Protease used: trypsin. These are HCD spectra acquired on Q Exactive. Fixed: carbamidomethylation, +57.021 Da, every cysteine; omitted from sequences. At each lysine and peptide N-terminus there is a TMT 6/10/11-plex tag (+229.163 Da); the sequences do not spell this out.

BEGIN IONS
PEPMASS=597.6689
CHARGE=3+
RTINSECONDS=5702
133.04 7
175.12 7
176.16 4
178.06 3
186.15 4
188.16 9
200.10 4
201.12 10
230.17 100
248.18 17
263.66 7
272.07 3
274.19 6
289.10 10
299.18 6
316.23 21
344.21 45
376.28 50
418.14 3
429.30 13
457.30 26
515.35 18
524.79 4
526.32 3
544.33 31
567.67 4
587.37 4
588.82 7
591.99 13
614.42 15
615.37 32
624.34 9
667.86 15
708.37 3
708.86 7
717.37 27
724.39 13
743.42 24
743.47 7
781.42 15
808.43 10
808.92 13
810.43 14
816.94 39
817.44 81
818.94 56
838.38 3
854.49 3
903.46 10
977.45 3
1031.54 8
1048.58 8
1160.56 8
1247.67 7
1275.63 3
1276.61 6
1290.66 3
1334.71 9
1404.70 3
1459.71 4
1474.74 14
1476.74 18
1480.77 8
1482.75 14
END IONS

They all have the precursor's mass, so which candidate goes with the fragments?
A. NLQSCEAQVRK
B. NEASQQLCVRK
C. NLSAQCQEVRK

Candidate C: NLSAQCQEVRK. The b and y ion matches total 9 for A, 6 for B and 18 for C.

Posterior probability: 99%
Peaks accounted for: y1 (376.28); y3²⁺ (316.23); y6 (1048.58); y6²⁺ (524.79); y7²⁺ (588.82); y8 (1247.67); y8²⁺ (624.34); y9 (1334.71); y9²⁺ (667.86); y10²⁺ (724.39); b1 (344.21); b2 (457.30); b3 (544.33); b4 (615.37); b5 (743.42); b6 (903.46); b8 (1160.56); b10²⁺ (708.37); y2-NH3 (515.35); y3-NH3 (614.42); y6-NH3 (1031.54); b3-H2O (526.32); a2 (429.30); a4 (587.37); parent-NH3³⁺ (591.99); internal AQ (200.10); internal LS (201.12); internal QC (289.10); internal CQE (418.14); C(cam) immonium (133.04); whole tag (230.17)